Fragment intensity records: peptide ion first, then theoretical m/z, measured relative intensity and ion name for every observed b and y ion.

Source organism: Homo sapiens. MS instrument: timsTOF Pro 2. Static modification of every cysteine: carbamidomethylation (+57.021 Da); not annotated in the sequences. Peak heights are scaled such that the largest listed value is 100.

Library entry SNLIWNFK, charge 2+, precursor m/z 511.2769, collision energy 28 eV
294.181 25 y_2
315.166 26 b_3
408.224 38 y_3
594.303 100 y_4
614.330 19 b_5
707.388 47 y_5
820.472 34 y_6
934.515 23 y_7

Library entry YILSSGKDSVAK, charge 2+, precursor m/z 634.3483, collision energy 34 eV
218.150 55 y_2
277.155 40 b_2
390.239 33 b_3
404.250 21 y_4
477.271 30 b_4
519.277 24 y_5
564.303 42 b_5
704.394 48 y_7
791.426 51 y_8
878.458 86 y_9
951.478 9 b_9
991.542 100 y_10
1050.547 9 b_10
1104.626 69 y_11
1121.584 9 b_11

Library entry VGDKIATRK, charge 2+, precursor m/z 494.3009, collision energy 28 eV
272.124 44 b_3
303.214 48 y_2
400.219 65 b_4
404.262 17 y_3
475.299 65 y_4
513.303 14 b_5
584.340 30 b_6
588.383 100 y_5
685.388 31 b_7
716.478 40 y_6
831.505 57 y_7
841.489 16 b_8
888.526 22 y_8

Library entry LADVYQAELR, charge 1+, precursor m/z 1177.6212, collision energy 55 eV
288.203 75 y_2
300.155 82 b_3
488.283 24 y_4
562.287 59 b_5
616.341 66 y_5
690.346 49 b_6
761.383 69 b_7
878.473 100 y_7
993.500 33 y_8
1003.509 74 b_9

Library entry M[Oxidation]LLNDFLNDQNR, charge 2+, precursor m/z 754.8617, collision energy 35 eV
261.127 100 b_2
374.211 66 b_3
417.220 40 y_3
488.254 21 b_4
532.247 44 y_4
603.281 22 b_5
646.290 61 y_5
750.349 51 b_6
759.374 79 y_6
863.433 36 b_7
906.443 27 y_7
977.476 14 b_8
1021.470 34 y_8
1092.503 18 b_9
1135.513 36 y_9
1220.562 33 b_10
1248.597 11 y_10

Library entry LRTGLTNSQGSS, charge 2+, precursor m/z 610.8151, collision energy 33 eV
428.262 23 b_4
541.346 70 b_5
579.237 54 y_6
642.393 56 b_6
680.285 43 y_7
756.436 100 b_7
843.468 32 b_8
971.527 21 b_9
1107.539 20 y_11

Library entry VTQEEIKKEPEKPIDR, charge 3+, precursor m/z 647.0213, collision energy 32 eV
427.740 42 y_7++
492.261 49 y_8++
500.283 27 y_4
543.295 23 b_9++
556.309 67 y_9++
620.356 43 y_10++
628.378 26 y_5
656.343 43 b_11++
720.391 43 b_12++
741.420 36 y_12++
757.420 12 y_6
805.941 100 y_13++
854.473 35 y_7
869.970 55 y_14++
882.973 26 b_15++
920.494 27 y_15++
983.516 6 y_8
1085.584 20 b_9
1352.790 12 y_11

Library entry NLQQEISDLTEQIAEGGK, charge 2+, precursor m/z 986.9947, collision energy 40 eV
228.134 41 b_2
261.156 41 y_3
356.193 63 b_3
390.198 34 y_4
461.235 47 y_5
484.251 17 b_4
574.320 100 y_6
613.294 82 b_5
702.378 33 y_7
726.378 48 b_6
813.410 67 b_7
831.421 48 y_8
928.437 57 b_8
932.468 37 y_9
1041.521 32 b_9
1045.552 35 y_10
1142.569 49 b_10
1160.579 51 y_11
1247.611 47 y_12
1271.611 18 b_11
1360.695 37 y_13
1399.670 34 b_12
1489.738 36 y_14
1512.754 12 b_13
1617.797 21 y_15

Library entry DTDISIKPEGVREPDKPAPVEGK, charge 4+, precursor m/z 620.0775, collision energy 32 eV
265.153 100 y_5++
332.109 45 b_3
349.198 16 y_7++
529.298 57 y_5
600.335 30 y_6
656.349 51 b_12++
697.388 43 y_7
720.870 38 b_13++
739.902 38 y_14++
825.483 27 y_8
826.910 66 b_15++
852.949 63 y_16++
890.957 42 b_16++
916.997 45 y_17++
1037.563 17 y_10